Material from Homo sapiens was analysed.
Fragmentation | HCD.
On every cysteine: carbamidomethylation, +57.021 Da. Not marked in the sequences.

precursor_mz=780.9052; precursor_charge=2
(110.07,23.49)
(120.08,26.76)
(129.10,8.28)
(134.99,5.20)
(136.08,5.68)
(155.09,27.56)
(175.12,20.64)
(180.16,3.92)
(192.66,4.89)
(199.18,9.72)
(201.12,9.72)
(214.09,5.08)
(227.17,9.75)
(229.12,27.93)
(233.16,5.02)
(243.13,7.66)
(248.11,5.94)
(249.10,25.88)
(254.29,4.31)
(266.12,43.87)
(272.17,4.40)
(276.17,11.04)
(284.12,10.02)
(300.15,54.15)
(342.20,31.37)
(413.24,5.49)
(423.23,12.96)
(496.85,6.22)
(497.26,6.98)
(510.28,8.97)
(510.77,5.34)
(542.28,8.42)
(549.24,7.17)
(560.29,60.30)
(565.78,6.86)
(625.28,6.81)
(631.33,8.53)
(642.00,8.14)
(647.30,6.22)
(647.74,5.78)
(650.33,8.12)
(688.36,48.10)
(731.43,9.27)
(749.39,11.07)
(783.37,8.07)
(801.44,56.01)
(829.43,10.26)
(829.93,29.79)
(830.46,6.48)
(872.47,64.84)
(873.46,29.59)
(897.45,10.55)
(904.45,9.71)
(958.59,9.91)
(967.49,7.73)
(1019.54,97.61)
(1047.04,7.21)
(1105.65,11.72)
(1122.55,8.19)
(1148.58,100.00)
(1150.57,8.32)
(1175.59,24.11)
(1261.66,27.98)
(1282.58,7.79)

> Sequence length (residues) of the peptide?
A total of 13 residues.

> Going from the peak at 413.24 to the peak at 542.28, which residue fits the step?
Here the gap is 129.04, a match for glutamate (E) with its residue mass of 129.04.

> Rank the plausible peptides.
ADLLEFALQHFTR [90%]

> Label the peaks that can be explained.
1148.58 y9; 1019.54 y8; 872.47 y7; 560.29 y4; 801.44 y6; 300.15 b3; 688.36 y5; 266.12 internal-QH; 342.20 internal-DLL; 873.46 b8; 1261.66 y10; 229.12 internal-DL; 120.08 imm F; 110.07 imm H; 175.12 y1; 423.23 y3; 276.17 y2; 227.17 internal-LL; 199.18 internal-LL-CO; 201.12 internal-DL-CO; 510.28 y8++; 631.33 y10++; 542.28 b5; 243.13 internal-LE; 413.24 b4

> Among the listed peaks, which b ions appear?
b3, b4, b5 and b8.

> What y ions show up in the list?
y1, y2, y3, y4, y5, y6, y7, y8, y9 and y10.

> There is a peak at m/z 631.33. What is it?
That peak, m/z 631.33, is y10++: the last 10 residues (LEFALQHFTR), charge 2+.

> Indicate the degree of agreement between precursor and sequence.
From the calculated m/z, 780.9121, an error of -8.8 ppm follows.